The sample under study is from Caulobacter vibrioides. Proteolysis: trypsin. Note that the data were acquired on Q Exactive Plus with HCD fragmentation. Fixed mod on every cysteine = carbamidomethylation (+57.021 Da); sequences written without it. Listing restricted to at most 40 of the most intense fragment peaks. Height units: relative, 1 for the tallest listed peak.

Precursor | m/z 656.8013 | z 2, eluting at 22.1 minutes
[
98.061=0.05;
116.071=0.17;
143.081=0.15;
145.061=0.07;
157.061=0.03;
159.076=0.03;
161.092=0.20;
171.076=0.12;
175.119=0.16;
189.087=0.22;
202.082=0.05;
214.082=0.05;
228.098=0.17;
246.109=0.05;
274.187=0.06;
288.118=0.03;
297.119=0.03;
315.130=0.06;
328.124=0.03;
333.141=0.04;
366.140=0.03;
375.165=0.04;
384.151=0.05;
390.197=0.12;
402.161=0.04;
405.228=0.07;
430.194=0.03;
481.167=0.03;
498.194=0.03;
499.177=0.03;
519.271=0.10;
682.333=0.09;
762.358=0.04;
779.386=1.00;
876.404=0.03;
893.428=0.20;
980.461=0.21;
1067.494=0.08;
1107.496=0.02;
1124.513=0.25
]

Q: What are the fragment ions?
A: 145.061: internal GS, 159.076: internal TG, 161.092: a2, 171.076: b2-18, 175.119: y1, 189.087: b2, 202.082: internal SN, 228.098: b3-18, 246.109: b3, 274.187: y2, 315.130: b4-18, 333.141: b4, 375.165: internal NPY, 390.197: y6^2, 402.161: b5-18, 405.228: y3, 519.271: y4, 682.333: y5, 762.358: y6-17, 779.386: y6, 876.404: y7-17, 893.428: y7, 980.461: y8, 1067.494: y9, 1107.496: y10-17, 1124.513: y10

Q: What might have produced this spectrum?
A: STGSSNPYNMVR (almost certain)

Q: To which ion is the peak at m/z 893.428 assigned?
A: The signal at m/z 893.428 corresponds to y7, namely the last 7 residues (NPYNMVR), charge 1+.

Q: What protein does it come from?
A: Small ribosomal subunit protein uS5 (rpsE, B8H4F1), residues 148 to 159.

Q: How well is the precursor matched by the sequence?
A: Theory gives m/z 656.8012; the error is then +0.2 ppm.